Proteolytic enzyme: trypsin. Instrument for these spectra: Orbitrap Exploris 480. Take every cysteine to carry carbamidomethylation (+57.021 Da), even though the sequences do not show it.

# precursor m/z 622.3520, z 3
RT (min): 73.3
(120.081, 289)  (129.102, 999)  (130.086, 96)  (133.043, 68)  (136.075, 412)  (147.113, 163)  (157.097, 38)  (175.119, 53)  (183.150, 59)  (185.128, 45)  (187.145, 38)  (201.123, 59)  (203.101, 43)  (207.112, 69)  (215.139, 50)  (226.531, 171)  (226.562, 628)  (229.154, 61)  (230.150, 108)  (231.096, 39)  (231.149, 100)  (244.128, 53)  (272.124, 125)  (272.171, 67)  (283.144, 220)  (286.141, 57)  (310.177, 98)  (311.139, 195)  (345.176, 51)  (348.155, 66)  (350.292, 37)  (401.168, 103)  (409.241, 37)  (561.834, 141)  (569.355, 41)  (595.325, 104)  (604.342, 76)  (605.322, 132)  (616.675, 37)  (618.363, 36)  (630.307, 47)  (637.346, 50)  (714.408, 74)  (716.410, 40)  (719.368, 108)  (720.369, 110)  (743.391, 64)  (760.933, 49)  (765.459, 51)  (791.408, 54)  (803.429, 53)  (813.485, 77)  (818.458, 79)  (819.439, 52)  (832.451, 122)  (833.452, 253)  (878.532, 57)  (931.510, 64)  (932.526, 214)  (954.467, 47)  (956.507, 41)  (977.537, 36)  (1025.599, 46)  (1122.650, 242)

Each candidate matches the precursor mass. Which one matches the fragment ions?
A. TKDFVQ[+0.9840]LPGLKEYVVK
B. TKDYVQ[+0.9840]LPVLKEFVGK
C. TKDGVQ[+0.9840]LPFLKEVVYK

The answer is C. Count the b and y ions that match: 10 for A, 5 for B and 16 for C.

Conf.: 0.98
Interpreted peaks:
- y1-H2O, 129.102
- immonium Y, 136.075
- immonium F, 120.081
- y9, 1122.650
- y1, 147.113
- y9++, 561.834
- internal-DGV, 272.124
- b2, 230.150
- internal-DGVQ[+0.9840], 401.168
- y2, 310.177
- y1-NH3, 130.086
- y14++, 818.458
- b7, 743.391
- internal-GVQ[+0.9840], 286.141
- y7, 878.532
- y6, 765.459
- b3, 345.176
- y5, 637.346
- y13++, 760.933
- b6, 630.307
- y8, 1025.599
- parent-NH3+++, 616.675
- y3, 409.241
- y10++, 618.363